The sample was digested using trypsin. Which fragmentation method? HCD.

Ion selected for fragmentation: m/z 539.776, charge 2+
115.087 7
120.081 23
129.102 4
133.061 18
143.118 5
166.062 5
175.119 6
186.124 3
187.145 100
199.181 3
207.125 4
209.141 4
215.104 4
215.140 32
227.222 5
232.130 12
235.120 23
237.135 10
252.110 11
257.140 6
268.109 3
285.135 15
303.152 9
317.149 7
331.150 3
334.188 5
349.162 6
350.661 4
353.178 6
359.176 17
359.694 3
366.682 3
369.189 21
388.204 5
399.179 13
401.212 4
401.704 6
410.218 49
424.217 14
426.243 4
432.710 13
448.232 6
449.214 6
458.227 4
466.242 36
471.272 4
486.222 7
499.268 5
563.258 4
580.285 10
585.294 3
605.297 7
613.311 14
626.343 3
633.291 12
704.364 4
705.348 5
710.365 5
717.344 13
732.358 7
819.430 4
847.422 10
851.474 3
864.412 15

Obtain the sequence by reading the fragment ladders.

Charge 2+ and m/z 539.776 put the neutral mass of the precursor at 1077.537 Da.

For the y series, read from the C-terminus and start from water plus a proton (19.018):
y1 133.061: +114.043 = N
y2 232.130: +99.069 = V
y3 369.189: +137.059 = H
y4 466.242: +97.053 = P
y5 580.285: +114.043 = N
y6 717.344: +137.059 = H
y7 864.412: +147.068 = F
Remaining mass between the last y ion and MH+: 214.13 = possibly L/I + T (order not shown)

b series from the N-terminal end, starting value H+ (1.007):
b2 215.140: +214.133 = possibly L/I + T (order not shown)
b4 499.268: +284.128 = possibly F + H (order not shown)
b5 613.311: +114.043 = N
b6 710.365: +97.054 = P
b7 847.422: +137.057 = H
Taking water and the last b ion from MH+ leaves 213.11 = possibly G + R, or N + V (order not shown)

Putting the steps together: (214.133 Da)FHNPHVN. This is not a full sequence.

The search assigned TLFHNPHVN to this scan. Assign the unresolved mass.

TL accounts for the 214.133 gap (calc. 214.132).
The peptide's calculated mass is 1077.536 Da.

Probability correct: 0.99
Identified fragments: 120.081 (F immonium), 133.061 (y1), 187.145 (a2), 207.125 (internal-PH-CO), 209.141 (internal-HV-CO), 215.104 (y2-NH3), 215.140 (b2), 232.130 (y2), 235.120 (internal-PH), 237.135 (internal-HV), 252.110 (internal-HN), 257.140 (internal-FH-CO), 285.135 (internal-FH), 334.188 (internal-PHV), 349.162 (internal-HNP), 350.661 (y6-NH3++), 359.176 (y6++), 369.189 (y3), 399.179 (internal-FHN), 424.217 (b7++), 432.710 (y7++), 448.232 (y4-H2O), 449.214 (y4-NH3), 466.242 (y4), 471.272 (a4), 486.222 (internal-HNPH), 499.268 (b4), 563.258 (y5-NH3), 580.285 (y5), 613.311 (b5), 710.365 (b6), 717.344 (y6), 819.430 (a7), 847.422 (b7), 864.412 (y7)